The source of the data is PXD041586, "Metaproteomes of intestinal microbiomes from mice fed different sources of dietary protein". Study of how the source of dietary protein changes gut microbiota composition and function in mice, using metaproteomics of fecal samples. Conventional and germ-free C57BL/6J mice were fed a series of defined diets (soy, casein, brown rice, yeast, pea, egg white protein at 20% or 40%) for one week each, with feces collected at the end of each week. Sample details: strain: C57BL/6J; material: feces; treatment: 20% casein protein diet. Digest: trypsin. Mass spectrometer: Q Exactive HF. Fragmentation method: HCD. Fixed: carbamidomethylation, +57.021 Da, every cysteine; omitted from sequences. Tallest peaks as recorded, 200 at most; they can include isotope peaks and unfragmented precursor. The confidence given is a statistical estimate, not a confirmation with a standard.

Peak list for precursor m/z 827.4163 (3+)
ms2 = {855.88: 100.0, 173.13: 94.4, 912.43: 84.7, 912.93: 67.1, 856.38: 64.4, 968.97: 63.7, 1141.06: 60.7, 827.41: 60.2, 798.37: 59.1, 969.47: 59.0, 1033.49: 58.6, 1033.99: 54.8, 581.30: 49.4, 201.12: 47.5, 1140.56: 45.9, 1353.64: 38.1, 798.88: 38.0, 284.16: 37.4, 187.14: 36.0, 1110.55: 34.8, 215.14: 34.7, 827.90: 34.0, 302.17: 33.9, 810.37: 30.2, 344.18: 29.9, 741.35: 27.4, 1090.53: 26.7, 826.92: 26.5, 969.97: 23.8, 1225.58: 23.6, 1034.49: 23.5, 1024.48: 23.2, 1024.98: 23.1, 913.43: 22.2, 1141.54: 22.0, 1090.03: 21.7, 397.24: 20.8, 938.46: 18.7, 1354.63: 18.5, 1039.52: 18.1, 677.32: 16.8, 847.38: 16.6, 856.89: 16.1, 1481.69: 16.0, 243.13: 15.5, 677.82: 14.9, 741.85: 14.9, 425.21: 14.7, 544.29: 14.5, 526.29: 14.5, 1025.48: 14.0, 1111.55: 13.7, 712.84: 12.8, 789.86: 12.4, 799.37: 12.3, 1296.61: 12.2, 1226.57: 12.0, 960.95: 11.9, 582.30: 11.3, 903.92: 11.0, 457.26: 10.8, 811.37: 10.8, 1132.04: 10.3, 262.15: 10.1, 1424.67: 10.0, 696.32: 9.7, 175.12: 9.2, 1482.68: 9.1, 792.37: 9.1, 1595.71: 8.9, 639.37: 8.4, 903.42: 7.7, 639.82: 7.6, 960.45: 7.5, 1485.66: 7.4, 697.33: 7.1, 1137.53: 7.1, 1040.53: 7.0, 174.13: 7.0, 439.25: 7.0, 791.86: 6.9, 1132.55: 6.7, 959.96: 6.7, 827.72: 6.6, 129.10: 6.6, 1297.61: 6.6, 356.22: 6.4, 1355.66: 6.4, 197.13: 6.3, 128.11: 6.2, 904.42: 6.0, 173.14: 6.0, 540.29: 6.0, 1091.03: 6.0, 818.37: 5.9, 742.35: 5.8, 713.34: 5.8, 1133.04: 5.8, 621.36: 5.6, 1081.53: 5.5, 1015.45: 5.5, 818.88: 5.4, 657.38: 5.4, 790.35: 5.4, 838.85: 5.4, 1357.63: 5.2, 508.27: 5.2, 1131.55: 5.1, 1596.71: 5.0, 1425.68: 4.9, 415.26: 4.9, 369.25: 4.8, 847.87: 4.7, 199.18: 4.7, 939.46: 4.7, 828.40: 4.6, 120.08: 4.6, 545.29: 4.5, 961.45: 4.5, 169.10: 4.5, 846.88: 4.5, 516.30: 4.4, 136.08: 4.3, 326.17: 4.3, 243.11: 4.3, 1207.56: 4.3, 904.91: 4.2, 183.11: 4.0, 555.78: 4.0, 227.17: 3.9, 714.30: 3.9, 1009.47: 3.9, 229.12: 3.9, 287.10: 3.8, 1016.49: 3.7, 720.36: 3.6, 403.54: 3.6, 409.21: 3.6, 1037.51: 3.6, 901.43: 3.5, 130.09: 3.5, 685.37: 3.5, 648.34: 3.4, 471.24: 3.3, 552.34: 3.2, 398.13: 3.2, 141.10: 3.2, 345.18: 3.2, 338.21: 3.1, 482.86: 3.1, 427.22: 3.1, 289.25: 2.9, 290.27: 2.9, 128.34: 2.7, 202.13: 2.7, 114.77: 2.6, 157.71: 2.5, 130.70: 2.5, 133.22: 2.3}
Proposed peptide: TVTLELLDNGAGADATKNDGVYSR
How sure: 99%
Alternative assignments: none found
Elemental formula: C104H170N30O40
Bond coverage: 21 of 23
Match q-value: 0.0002
Protein: Calcium-activated chloride channel regulator 1 (Clca1, Q9D7Z6)
Position in protein: 638-661
Precursor neutral mass: 2479.227 Da
Stretches of unproven order: T1-V2, G20-V21
Annotation:
136.08 → immonium Y
173.13 → a2
174.13 → a2 iso1
175.12 → y1
183.11 → b2-H2O
187.14 → internal TL-CO
197.13 → internal TL-H2O
199.18 → internal LL-CO
201.12 → b2
202.13 → b2 iso1
215.14 → internal TL
227.17 → internal LL
229.12 → internal LD
243.11 → internal NGA
243.13 → internal LE
262.15 → y2
284.16 → b3-H2O
287.10 → internal DNG
302.17 → b3
338.21 → internal LEL-H2O
344.18 → internal TLE
345.18 → internal TLE iso1
356.22 → internal LEL
397.24 → b4-H2O
415.26 → b4
425.21 → y3
457.26 → internal TLEL
471.24 → internal ELLD
516.30 → a5
526.29 → b5-H2O
544.29 → b5
545.29 → b5 iso1
555.78 → y10 2+
581.30 → y5
582.30 → y5 iso1
639.37 → b6-H2O
657.38 → b6
677.32 → y13 2+
677.82 → y13 2+ iso1
696.32 → y6
697.33 → y6 iso1
712.84 → y14 2+
713.34 → y14 2+ iso1
741.35 → y15 2+
741.85 → y15 2+ iso1
742.35 → y15 2+ iso2
789.86 → y16-NH3 2+
790.35 → y16-NH3 2+ iso1
792.37 → y7-H2O
798.37 → y16 2+
798.88 → y16 2+ iso1
810.37 → y7
811.37 → y7 iso1
827.41 → precursor 3+
846.88 → y17-H2O 2+
847.38 → y17-NH3 2+
855.88 → y17 2+
856.38 → y17 2+ iso1
856.89 → y17 2+ iso2
903.42 → y18-H2O 2+
903.92 → y18-NH3 2+
904.42 → y18-NH3 2+ iso1
904.91 → y18-NH3 2+ iso2
912.43 → y18 2+
912.93 → y18 2+ iso1
913.43 → y18 2+ iso2
938.46 → y8
939.46 → y8 iso1
959.96 → y19-H2O 2+
960.45 → y19-NH3 2+
960.95 → y19-NH3 2+ iso1
961.45 → y19-NH3 2+ iso2
968.97 → y19 2+
969.47 → y19 2+ iso1
969.97 → y19 2+ iso2
1024.48 → y20-H2O 2+
1024.98 → y20-H2O 2+ iso1
1025.48 → y20-H2O 2+ iso2
1033.49 → y20 2+
1033.99 → y20 2+ iso1
1034.49 → y20 2+ iso2
1039.52 → y9
1040.53 → y9 iso1
1081.53 → y21-NH3 2+
1090.03 → y21 2+
1090.53 → y21 2+ iso1
1091.03 → y21 2+ iso2
1110.55 → y10
1111.55 → y10 iso1
1131.55 → y22-H2O 2+
1132.04 → y22-NH3 2+
1132.55 → y22-NH3 2+ iso1
1140.56 → y22 2+
1141.06 → y22 2+ iso1
1207.56 → y11-H2O
1225.58 → y11
1296.61 → y12
1297.61 → y12 iso1
1353.64 → y13
1354.63 → y13 iso1
1424.67 → y14
1425.68 → y14 iso1
1481.69 → y15
1595.71 → y16
1596.71 → y16 iso1